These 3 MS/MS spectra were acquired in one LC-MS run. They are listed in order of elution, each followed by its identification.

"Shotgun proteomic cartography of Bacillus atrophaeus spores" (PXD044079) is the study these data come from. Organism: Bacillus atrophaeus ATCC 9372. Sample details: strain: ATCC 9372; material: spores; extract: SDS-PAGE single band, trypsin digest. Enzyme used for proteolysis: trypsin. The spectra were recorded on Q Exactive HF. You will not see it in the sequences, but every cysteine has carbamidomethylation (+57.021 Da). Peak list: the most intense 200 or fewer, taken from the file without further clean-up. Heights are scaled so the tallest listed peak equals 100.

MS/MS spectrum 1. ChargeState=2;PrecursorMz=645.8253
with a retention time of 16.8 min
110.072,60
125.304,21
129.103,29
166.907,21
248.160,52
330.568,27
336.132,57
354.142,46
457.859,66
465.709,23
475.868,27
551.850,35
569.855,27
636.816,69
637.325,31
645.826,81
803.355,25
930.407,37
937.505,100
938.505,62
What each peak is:
248.160  y2
937.505  y8
354.142  b3
930.407  b8
465.709  b8(2+)
129.103  y1-18
336.132  b3-18
636.816  prec-18(2+)
645.826  prec(2+)
110.072  imm(H)
938.505  y8+i
First choice: ESHPHDVQITK
Probability correct: 0.90

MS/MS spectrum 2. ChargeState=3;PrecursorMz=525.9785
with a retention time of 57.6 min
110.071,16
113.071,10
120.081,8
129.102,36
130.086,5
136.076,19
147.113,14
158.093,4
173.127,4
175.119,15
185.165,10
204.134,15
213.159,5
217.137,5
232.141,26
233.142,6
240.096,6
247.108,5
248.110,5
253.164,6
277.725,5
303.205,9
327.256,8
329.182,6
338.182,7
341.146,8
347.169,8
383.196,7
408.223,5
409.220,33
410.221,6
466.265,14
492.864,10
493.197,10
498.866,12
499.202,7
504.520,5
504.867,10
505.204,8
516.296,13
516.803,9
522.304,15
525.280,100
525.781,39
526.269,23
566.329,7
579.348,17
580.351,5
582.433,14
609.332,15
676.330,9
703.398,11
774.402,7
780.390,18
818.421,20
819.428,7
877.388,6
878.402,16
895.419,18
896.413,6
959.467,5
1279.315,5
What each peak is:
175.119  y1
338.182  y2
409.220  y3
522.304  y4
609.332  y5
895.419  y8
129.102  b2(2+)
582.433  b5
158.093  y1-17
878.402  y8-17
136.076  imm(Y)
410.221  y3+i
First choice: KKLVLVDGNSLAYR
Probability correct: 0.99

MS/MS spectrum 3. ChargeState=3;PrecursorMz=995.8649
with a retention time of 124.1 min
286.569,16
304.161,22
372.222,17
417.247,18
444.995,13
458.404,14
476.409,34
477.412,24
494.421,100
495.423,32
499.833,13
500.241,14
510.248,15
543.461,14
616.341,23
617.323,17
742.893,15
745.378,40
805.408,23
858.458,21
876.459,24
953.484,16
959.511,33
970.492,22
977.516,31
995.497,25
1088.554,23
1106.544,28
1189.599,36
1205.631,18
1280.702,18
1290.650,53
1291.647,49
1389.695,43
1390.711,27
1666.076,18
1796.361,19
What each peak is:
304.161  y2
417.247  y3
616.341  y5
745.378  y6
858.458  y7
959.511  y8
1088.554  y9
1189.599  y10
1290.650  y11
1389.695  y12
970.492  b11
742.893  y13-18(2+)
1291.647  y11+i
First choice: GIAQAGNTTGVPVIFGIVTTETIEQAIER
Probability correct: 0.90